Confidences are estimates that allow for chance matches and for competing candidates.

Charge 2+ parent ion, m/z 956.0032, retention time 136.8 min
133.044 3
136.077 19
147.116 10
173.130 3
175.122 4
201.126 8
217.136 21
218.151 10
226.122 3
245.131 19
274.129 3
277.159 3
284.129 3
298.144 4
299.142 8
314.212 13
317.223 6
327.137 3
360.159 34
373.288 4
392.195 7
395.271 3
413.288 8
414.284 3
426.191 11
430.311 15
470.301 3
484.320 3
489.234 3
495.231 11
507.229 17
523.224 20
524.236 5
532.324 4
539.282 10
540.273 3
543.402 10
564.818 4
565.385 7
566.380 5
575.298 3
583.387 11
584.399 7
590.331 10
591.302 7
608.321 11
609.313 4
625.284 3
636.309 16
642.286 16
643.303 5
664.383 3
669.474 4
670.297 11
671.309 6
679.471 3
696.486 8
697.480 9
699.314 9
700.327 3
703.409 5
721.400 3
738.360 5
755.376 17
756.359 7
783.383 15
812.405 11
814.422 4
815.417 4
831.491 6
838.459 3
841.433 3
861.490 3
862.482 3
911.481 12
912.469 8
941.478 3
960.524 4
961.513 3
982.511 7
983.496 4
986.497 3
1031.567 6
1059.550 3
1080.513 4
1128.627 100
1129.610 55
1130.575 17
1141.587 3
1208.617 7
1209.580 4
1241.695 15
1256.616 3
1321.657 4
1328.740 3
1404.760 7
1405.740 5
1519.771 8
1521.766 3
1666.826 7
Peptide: FPFDYLPAEQLC[+57.0215]IVAK, confident
Mods: carbamidomethylation on C12 | Elemental formula: C91H135N19O24S | Precursor error: +14.1 ppm | Share of listed intensity explained: 49% | Bonds covered: 14 of 15 | Protein: Myoferlin (MYOF, Q9NZM1) | Organism: Homo sapiens | Precursor neutral mass: 1909.992 Da | Residues whose order the peaks leave open: F1-P2
What each peak is: 133.04 (C(cam) immonium), 136.08 (Y immonium), 147.12 (y1+), 201.13 (y2-NH3+), 217.14 (a2+), 218.15 (y2+), 245.13 (b2+), 298.14 (internal PAE), 317.22 (y3+), 360.16 (internal PFD), 392.20 (b3+), 413.29 (y4-NH3+), 430.31 (y4+), 507.23 (b4+), 523.22 (internal PFDY), 564.82 (y10++), 590.33 (y5+), 636.31 (internal PFDYL), 670.30 (b5+), 703.41 (y6+), 783.38 (b6+), 831.49 (y7+), 960.52 (y8+), 1031.57 (y9+), 1080.51 (b9+), 1128.63 (y10+), 1241.70 (y11+), 1321.66 (b11+), 1404.76 (y12+), 1519.77 (y13+), 1666.83 (y14+)

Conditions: Sampled organism(s): Homo sapiens. Recorded for this sample: strain: HK-2; material: cells; treatment: sodium oxalate. The protease used was trypsin. Setup: Q Exactive, HCD.